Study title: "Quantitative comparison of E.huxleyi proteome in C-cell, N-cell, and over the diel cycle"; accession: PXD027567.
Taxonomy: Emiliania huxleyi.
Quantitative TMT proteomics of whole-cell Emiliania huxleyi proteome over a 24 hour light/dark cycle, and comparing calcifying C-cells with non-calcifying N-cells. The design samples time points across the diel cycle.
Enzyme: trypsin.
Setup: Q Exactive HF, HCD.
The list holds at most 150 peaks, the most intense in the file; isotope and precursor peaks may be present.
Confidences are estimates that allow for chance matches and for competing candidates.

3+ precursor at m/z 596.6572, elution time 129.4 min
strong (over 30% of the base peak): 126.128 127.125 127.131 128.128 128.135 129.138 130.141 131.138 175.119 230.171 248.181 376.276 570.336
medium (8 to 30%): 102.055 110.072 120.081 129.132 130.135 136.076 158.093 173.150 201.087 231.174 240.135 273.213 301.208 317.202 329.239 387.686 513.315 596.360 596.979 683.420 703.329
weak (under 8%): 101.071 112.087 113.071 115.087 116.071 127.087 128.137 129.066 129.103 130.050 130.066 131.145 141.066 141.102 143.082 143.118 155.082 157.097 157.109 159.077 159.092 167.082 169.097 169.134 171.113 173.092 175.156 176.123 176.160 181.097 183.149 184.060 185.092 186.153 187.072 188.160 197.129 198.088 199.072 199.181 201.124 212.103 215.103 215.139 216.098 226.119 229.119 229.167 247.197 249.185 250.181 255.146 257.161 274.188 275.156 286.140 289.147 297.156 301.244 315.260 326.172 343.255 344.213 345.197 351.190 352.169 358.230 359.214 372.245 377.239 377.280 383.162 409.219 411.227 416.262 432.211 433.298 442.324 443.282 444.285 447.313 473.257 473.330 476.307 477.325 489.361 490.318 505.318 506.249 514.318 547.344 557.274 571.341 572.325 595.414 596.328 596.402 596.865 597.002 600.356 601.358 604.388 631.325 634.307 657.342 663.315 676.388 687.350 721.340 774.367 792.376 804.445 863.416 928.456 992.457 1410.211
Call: [TMT6plex]-M[Oxidation]EAGSAAELLGPAAVR
Certainty: very strong
Theoretical neutral mass: 1786.9450 Da; Matched intensity: 57%; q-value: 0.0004; Protein: Plastid lipid-associated protein/fibrillin conserved domain-containing protein (EHUX00137_LOCUS30587, A0A7S3T1E2); Protein positions: 99-114; Taxon: Emiliania huxleyi
Matched peaks: 230.171 -> tag ion; 128.128 -> reporter; 127.131 -> reporter; 130.141 -> reporter; 128.135 -> reporter; 129.138 -> reporter; 127.125 -> reporter; 175.119 -> y1; 131.138 -> reporter; 126.128 -> reporter; 570.336 -> y6; 129.132 -> reporter; 130.135 -> reporter; 158.093 -> y1-NH3; 683.420 -> y7; 231.174 -> tag ion isotope; 513.315 -> y5; 703.329 -> b5-H2O; 240.135 -> PAA internal; 102.055 -> immonium E; 792.376 -> b6; 257.161 -> y5 2+; 992.457 -> b8; 226.119 -> GPA internal; 721.340 -> b5; 571.341 -> y6 isotope; 928.456 -> b8-CH4SO; 506.249 -> b2; 112.087 -> immonium R-NH3; 634.307 -> b4; 176.123 -> y1 isotope; 297.156 -> GPAA internal; 274.188 -> y2; 157.109 -> y1-H2O; 131.145 -> reporter; 416.262 -> y4; 774.367 -> b6-H2O; 657.342 -> b5-CH4SO; 863.416 -> b7; 198.088 -> AGS-H2O internal; 216.098 -> AGS internal; 128.137 -> reporter; 514.318 -> y5 isotope